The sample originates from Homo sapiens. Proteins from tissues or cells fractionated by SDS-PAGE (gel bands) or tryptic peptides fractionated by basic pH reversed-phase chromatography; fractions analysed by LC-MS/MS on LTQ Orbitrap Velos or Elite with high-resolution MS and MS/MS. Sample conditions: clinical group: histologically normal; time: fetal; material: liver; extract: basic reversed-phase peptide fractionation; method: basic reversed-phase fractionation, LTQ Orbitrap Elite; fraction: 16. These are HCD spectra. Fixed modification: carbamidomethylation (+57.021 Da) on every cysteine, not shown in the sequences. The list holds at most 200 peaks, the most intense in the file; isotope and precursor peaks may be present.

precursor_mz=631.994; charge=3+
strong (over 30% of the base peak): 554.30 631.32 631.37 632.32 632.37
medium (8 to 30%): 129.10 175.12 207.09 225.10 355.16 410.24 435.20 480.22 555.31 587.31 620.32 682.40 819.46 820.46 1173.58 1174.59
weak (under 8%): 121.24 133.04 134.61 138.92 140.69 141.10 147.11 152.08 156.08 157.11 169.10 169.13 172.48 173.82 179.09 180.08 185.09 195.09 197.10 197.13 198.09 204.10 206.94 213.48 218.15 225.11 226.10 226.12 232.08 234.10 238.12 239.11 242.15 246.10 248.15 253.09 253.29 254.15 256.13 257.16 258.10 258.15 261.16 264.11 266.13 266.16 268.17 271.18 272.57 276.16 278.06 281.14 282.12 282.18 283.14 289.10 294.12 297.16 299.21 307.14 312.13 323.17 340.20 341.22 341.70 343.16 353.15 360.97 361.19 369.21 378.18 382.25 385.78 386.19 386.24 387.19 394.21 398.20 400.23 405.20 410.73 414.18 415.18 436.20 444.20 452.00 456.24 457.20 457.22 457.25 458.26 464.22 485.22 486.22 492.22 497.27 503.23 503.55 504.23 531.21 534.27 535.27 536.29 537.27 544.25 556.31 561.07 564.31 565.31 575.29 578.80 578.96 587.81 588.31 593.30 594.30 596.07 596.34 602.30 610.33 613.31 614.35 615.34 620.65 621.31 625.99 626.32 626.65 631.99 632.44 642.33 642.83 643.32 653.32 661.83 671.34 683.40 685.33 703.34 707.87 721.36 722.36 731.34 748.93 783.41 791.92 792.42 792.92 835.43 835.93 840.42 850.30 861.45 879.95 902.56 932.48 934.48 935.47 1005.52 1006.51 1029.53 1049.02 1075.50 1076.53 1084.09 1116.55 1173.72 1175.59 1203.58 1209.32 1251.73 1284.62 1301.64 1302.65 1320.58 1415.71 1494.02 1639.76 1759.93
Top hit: HSSPALQPAADHKPGPGAR
Reliability: 99%
Elemental formula: C81H128N28O25; Protein: Mannosyl-oligosaccharide 1,2-alpha-mannosidase IA (MAN1A1, P33908); Residues: 75-93; Protein's organism: Homo sapiens; Measured neutral mass: 1892.960 Da
Peak labels: 554.30 -> y6; 225.10 -> b2; 555.31 -> y6 M+1; 819.46 -> y8; 587.31 -> y12(2+); 620.32 -> PAADHK internal; 207.09 -> b2-18; 480.22 -> b5; 682.40 -> y7; 355.16 -> PAAD internal; 410.24 -> y8(2+); 175.12 -> y1; 820.46 -> y8 M+1; 721.36 -> b7; 294.12 -> b3-18; 266.16 -> HK internal; 593.30 -> b6; 312.13 -> b3; 587.81 -> y12(2+) M+1; 282.18 -> PAL internal; 791.92 -> y16(2+); 256.13 -> SPA internal; 197.10 -> a2; 169.10 -> PA internal; 1005.52 -> y10; 642.83 -> y13-17(2+); 934.48 -> y9; 683.40 -> y7 M+1; 492.22 -> PAADH internal; 369.21 -> SPAL internal; 626.65 -> precursor-18(3+) M+2; 457.25 -> y5; 343.16 -> SSPA internal; 625.99 -> precursor-18(3+); 661.83 -> b13-18(2+); 537.27 -> y6-17; 226.10 -> b2 M+1; 588.31 -> y12(2+) M+2; 575.29 -> b6-18; 642.33 -> y13-18(2+); 556.31 -> y6 M+2; 400.23 -> y4; 297.16 -> b6(2+); 722.36 -> b7 M+1; 141.10 -> PA-28 internal; 238.12 -> SPA-18 internal; 361.19 -> b7(2+); 458.26 -> y5 M+1; 242.15 -> LQ internal; 703.34 -> b7-18; 226.12 -> QP internal; 626.32 -> precursor-18(3+) M+1; 157.11 -> y1-18; 565.31 -> a6; 783.41 -> y16-17(2+); 185.09 -> SP internal; 341.70 -> y7(2+); 253.09 -> DH internal; 283.14 -> GPGA internal